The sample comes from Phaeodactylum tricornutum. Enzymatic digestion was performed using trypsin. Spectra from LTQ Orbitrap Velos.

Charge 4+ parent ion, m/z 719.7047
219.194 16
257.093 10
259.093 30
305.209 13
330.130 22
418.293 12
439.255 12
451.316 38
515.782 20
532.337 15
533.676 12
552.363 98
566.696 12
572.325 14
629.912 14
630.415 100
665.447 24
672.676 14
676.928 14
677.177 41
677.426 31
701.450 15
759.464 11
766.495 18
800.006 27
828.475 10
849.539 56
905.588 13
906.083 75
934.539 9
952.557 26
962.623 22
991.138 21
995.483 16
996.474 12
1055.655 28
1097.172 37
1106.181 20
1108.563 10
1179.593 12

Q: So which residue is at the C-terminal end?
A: Lysine, symbol K.

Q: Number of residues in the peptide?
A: 18 residues in total.

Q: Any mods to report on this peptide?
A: Yes. Mods: an iTRAQ 8-plex tag on the N-terminus, an iTRAQ 8-plex tag on K6, deamidation on Q14 and an iTRAQ 8-plex tag on K18.

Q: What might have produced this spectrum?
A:
1. (+304.21)-LNPVVK(+304.21)PLEVLLGQ(+0.98)TITK(+304.21): confident, 98%

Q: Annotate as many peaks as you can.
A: {"y(1)+ +K(+304.21)": 451.316, "y(2)+ +T": 552.363, "y(3)+ +I": 665.447, "y(4)+ +T": 766.495, "y(6)+ +GQ(+0.98)": 952.557, "b(1)+ +(+304.21)-L": 418.293, "b(2)+ +N": 532.337, "b(6)++": 630.415, "b(9)++ +PLE": 800.006, "b(10)++ +V": 849.539, "b(11)++ +L": 906.083, "b(12)++ +L": 962.623, "b(13)++ +G": 991.138, "b(14)++ +Q(+0.98)": 1055.655, "b(15)++ +T": 1106.181, "y(6)-H2O+": 934.539, "b(15)-H2O++": 1097.172, "int. PLEV": 439.255, "cleaved tag": 305.209}

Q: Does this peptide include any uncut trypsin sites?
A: No missed cleavages.

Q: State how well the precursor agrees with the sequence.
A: Theoretical m/z = 719.7054, thus error = -1.0 ppm.